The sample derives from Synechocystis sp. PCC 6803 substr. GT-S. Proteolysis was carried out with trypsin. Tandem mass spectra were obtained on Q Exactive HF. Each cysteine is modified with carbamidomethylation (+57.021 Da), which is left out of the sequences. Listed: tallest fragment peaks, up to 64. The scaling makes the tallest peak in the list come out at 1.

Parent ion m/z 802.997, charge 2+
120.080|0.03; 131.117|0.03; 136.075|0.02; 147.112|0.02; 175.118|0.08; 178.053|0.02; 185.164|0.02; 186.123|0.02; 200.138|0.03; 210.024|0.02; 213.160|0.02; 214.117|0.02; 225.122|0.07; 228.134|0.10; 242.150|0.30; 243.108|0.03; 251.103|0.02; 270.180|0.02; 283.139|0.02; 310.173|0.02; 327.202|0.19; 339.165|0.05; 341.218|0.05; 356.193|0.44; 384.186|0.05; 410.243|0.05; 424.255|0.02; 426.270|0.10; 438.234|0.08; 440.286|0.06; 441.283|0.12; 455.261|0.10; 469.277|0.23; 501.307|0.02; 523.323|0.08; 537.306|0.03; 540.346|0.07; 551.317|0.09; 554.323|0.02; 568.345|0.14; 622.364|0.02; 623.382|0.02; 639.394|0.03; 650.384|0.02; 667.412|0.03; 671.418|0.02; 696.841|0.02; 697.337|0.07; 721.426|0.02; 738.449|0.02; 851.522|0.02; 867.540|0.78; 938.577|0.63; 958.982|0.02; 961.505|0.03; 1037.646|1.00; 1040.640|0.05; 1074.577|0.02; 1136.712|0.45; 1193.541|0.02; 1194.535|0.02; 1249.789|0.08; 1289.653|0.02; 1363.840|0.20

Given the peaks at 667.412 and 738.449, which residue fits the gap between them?
Gap of 71.037 observed, consistent with residue mass 71.037 for alanine (A).

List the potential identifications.
LQNLVVAPVGINVLR
Est. probability: 99%
Close rivals: -

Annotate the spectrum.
{"175.118": "y1", "185.164": "internal-LV-CO", "186.123": "internal-NV-CO", "200.138": "internal-NL-CO", "213.160": "internal-LV", "214.117": "internal-NV", "225.122": "b2-NH3", "228.134": "internal-NL", "242.150": "b2", "243.108": "internal-QN", "270.180": "internal-VVA", "327.202": "internal-NLV", "339.165": "b3-NH3", "356.193": "b3", "426.270": "internal-NLVV", "440.286": "internal-INVL", "441.283": "a4", "455.261": "internal-QNLV", "469.277": "b4", "540.346": "a5", "551.317": "b5-NH3", "568.345": "b5", "650.384": "b6-NH3", "667.412": "b6", "671.418": "y6", "721.426": "b7-NH3", "738.449": "b7", "867.540": "y8", "938.577": "y9", "1037.646": "y10", "1136.712": "y11", "1249.789": "y12", "1363.840": "y13"}

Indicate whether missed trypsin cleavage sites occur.
No.

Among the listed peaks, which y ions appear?
y1, y6, y8, y9, y10, y11, y12 and y13.